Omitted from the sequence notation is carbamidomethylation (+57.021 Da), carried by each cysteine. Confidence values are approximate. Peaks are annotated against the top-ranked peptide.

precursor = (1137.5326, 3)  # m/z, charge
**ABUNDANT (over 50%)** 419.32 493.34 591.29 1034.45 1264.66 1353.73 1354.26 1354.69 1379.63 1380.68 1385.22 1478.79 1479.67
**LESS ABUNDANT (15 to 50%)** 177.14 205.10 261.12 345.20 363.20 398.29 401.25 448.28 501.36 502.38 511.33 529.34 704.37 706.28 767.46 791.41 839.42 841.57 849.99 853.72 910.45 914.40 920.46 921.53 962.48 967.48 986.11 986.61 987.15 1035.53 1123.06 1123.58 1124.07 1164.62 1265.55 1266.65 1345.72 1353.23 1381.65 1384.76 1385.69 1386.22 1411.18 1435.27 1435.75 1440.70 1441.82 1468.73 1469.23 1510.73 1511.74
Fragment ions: 261.12 [y2 +NK]; 419.32 [y4 +SA]; 704.37 [y7 +LGD]; 791.41 [y8 +S]; 920.46 [y9 +E]; 1034.45 [y10 +N]; 1264.66 [y12 +TE]; 1379.63 [y13 +D]; 1478.79 [y14 +V]; 1123.06 [y21^2+]; 1353.23 [y25^2+]; 205.10 [b2 +GF]; 363.20 [b4 +TG]; 706.28 [b7 +IDD]; 853.72 [b16^2+]; 1354.26 [b25^2+]; 401.25 [y4-H2O]; 345.20 [b4-H2O]; 177.14 [a2]; 591.29 [y6 or b6]; 910.45 [y17^2+ or b17^2+]; 1035.53 [y10 M+1]; 1265.55 [y12 M+1]; 1380.68 [y13 M+1]; 1479.67 [y14 M+1]
Leading candidate: GFTGIDDPYEAPEKADLIVDTENESLGDSANK
Reliability: very high
Monoisotopic mass: 3409.5685 Da
Intensity explained: 44%
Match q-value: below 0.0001
Source protein: Adenylyl-sulfate kinase (Nmar_0023, A9A514)
Residues: 137-168
Precursor neutral mass: 3409.576 Da

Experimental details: The sample material stems from Nitrosopumilus maritimus SCM1. The sample: strain: SCM1; material: whole cells; medium: trace metal clean medium with 1 mM ammonia. Cleaved with trypsin. MS used: Orbitrap Fusion. Fragment masses are of low resolution, good to about 0.5 m/z.